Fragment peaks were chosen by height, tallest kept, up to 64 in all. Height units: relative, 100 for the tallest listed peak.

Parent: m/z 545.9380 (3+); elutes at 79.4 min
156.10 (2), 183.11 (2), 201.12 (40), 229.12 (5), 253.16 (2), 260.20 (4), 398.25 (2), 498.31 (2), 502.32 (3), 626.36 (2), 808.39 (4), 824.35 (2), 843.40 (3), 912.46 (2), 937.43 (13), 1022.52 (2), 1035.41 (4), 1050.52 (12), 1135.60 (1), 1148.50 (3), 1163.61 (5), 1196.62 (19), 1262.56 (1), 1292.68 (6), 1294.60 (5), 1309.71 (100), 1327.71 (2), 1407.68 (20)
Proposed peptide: DIIRQPS(ph)EDEIIK
Confidence in the match: firm, 99%
Modifications: phosphorylation on S7
Molecular formula: C67H115N18O27P
Calculated mass: 1634.7917 Da
Precursor error: +0.3 ppm
Matched intensity: 76%
Bonds covered: 6 of 12
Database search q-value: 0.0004
Precursor neutral mass: 1634.792 Da
Matched peaks: 201.12: a2, 229.12: b2, 260.20: y2, 398.25: internal IRQ, 498.31: b4, 502.32: y4, 626.36: b5, 912.46: y8-98, 1196.62: y10-98, 1294.60: y10, 1309.71: y11-98, 1407.68: y11

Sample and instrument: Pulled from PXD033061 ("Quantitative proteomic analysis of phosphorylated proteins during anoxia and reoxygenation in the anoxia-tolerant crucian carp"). Species sampled: Carassius carassius. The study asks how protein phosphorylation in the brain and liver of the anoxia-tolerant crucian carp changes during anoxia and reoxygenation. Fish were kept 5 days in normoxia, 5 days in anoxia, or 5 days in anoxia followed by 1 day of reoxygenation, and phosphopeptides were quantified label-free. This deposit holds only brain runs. The sample: material: brain; extract: phosphopeptides (TiO2 enrichment). For digestion, trypsin was used. The peptides were measured on Q Exactive.